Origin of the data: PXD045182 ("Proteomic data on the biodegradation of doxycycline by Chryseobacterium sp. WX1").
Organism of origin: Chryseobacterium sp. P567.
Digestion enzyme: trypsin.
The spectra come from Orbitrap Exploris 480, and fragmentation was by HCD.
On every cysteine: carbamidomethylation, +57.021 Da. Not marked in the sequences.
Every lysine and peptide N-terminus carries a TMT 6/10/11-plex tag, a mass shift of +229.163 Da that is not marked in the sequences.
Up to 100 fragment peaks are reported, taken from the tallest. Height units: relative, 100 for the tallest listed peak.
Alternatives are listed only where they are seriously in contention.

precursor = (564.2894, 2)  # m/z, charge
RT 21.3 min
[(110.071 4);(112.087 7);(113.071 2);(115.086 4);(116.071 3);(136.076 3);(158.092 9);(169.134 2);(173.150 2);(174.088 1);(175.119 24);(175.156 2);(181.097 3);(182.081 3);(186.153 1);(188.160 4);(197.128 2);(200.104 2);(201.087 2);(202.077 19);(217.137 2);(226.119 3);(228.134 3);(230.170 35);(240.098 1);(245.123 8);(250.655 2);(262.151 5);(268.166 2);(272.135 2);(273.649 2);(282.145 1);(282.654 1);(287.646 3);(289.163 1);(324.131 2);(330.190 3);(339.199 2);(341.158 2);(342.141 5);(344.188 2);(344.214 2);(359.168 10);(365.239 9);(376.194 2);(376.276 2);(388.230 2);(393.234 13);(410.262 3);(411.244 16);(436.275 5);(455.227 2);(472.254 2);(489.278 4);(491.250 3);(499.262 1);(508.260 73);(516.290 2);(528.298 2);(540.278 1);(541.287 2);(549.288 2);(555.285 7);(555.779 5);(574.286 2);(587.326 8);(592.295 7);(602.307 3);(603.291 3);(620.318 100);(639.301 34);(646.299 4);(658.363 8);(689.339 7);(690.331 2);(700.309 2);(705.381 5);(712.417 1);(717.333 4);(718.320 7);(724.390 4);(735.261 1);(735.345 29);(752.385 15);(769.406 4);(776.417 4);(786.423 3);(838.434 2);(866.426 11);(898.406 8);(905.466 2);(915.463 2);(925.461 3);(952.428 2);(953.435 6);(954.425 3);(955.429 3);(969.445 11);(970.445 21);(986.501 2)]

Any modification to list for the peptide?
Yes, this peptide has deamidation on N2.

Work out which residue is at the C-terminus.
Arginine [R].

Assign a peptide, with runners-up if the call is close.
YN[+0.9840]MLNSR (very high, 99%)

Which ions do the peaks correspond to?
- imm R-NH3, 112.087
- imm Y, 136.076
- y1-NH3, 158.092
- y1, 175.119
- int LN, 228.134
- whole tag, 230.170
- y2-NH3, 245.123
- y2, 262.151
- y3-NH3, 359.168
- a1, 365.239
- y3, 376.194
- b1, 393.234
- y4-NH3, 472.254
- y4, 489.278
- b2, 508.260
- parent-H2O²⁺, 555.285
- parent-NH3²⁺, 555.779
- y5-H2O, 602.307
- y5-NH3, 603.291
- y5, 620.318
- b3, 639.301
- y6-H2O, 717.333
- y6-NH3, 718.320
- a4, 724.390
- y6, 735.345
- b4, 752.385
- a5, 838.434
- b5, 866.426

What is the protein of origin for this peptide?
OmpA family protein (EU348_05915, A0A411DK75, Chryseobacterium indologenes), residues 254 to 260.

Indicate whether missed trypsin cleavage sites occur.
Zero missed sites.

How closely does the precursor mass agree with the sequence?
The theoretical m/z is 564.2895, which gives an error of -0.1 ppm.